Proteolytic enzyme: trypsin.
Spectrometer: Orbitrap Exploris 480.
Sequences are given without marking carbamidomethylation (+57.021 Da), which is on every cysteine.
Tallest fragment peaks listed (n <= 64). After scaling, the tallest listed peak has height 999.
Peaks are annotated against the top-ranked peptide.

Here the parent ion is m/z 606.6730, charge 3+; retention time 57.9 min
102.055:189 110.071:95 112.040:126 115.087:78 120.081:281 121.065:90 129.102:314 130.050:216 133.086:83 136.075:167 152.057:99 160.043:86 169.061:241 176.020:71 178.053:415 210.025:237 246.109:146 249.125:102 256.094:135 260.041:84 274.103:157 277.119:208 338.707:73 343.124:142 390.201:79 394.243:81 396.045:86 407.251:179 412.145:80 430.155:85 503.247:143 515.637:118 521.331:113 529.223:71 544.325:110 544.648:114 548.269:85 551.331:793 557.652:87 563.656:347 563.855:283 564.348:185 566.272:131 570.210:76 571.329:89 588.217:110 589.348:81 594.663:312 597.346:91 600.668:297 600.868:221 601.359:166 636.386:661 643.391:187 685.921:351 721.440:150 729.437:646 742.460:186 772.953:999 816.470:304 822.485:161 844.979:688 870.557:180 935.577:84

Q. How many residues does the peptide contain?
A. It has 17 residues.

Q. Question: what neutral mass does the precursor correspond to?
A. Evaluating 3 × (m/z − 1.00728) gives 1816.997 Da.

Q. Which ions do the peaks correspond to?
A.
y4 544.325
y5 643.391
y6 742.460
y7 870.557
y10++ 600.868
y11++ 636.386
y12++ 685.921
y13++ 729.437
y14++ 772.953
y14+++ 515.637
y15++ 816.470
y15+++ 544.648
y16++ 844.979
y16+++ 563.656
b1 130.050
b3 274.103
b2-H2O 169.061
b3-H2O 256.094
b4-H2O 343.124
b5-H2O 430.155
b6-H2O 529.223
a1 102.055
a3 246.109
precursor-H2O+++ 600.668

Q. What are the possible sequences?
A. [Acetyl]-SGSSSVAAMKKVVQQLR
Certainty: secure
Close rivals: -